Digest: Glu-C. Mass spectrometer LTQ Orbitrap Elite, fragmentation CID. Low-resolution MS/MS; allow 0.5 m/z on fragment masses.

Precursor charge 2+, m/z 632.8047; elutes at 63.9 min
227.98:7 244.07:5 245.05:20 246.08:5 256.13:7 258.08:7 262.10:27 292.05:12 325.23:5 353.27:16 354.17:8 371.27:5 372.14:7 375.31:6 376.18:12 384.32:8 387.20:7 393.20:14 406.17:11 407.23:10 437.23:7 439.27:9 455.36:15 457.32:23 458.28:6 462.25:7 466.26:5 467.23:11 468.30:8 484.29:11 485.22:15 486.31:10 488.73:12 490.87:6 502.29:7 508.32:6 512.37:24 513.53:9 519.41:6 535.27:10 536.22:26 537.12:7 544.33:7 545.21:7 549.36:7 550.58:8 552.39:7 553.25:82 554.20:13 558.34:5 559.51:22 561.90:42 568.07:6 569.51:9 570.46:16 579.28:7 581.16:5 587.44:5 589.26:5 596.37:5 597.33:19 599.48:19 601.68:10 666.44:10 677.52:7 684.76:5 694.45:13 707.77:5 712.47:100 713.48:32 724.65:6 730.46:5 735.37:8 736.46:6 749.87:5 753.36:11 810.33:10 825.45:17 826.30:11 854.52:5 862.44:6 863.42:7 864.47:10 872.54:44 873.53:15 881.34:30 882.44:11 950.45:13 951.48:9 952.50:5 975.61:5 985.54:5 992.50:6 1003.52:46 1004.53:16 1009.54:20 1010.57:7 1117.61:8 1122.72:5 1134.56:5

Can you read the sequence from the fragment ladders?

The precursor at m/z 632.8047, charge 2+, has a neutral mass of 1263.595 Da.

Start at 19.018 (water plus a proton) and follow the y series from the C-terminus:
y2 262.10: +243.08 = perhaps D + K/Q, or E + N, or G + W, or R + S (order unknown)
y3 393.20: +131.10 = M
y4 553.25: +160.05 = C(+57.02)
y5 666.44: +113.19 = L/I
y6 753.36: +86.92 = S
y7 810.33: +56.97 = G
y8 881.34: +71.01 = A
y9 1009.54: +128.20 = K/Q
y10 1122.72: +113.18 = L/I
What is left from the last y ion to MH+: 141.88 = tentatively A + A

Beginning at a proton (1.007), read the b ions from the N-terminus:
b(n) 256.13: +255.12 = perhaps R + V (order unknown)
b(n) 384.32: +128.19 = K/Q
b(n) 455.36: +71.04 = A
b(n) 512.37: +57.01 = G
b(n) 599.48: +87.11 = S
b(n) 712.47: +112.99 = L/I
b(n) 872.54: +160.07 = C(+57.02)
b(n) 1003.52: +130.98 = M
b(n) 1117.61: +114.09 = N
Step from the final b ion to the whole peptide (MH+ - H2O): 128.98 = E

Result: {141.88}L(K/Q)AGSLC[Carbamidomethyl]MNE, incomplete where a mass is shown. I and L are not distinguished.

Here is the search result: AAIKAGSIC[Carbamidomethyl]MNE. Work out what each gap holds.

Gap 141.88 -> AA (142.074)
The peptide's calculated mass is 1263.595 Da.

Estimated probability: 0.99
Matched peaks: 712.47: b8, 553.25: y4, 1003.52: b10, 872.54: b9, 561.90: y10^2, 713.48: b8 13C, 881.34: y8, 262.10: y2, 536.22: y4-17, 512.37: b6, 559.51: b11^2, 1009.54: y9, 597.33: y11^2, 599.48: b7, 1004.53: b10 13C, 873.53: b9 13C, 455.36: b5, 393.20: y3, 554.20: y4 13C, 694.45: b8-18, 376.18: y3-17, 882.44: y8 13C, 753.36: y6, 810.33: y7, 666.44: y5, 513.53: b6 13C, 1117.61: b11, 384.32: b4, 735.37: y6-18, 256.13: b3, 863.42: y8-18, 1010.57: y9 13C, 537.12: y4-17 13C, 992.50: y9-17, 1122.72: y10, 244.07: y2-18, 854.52: b9-18, 985.54: b10-18, 975.61: a10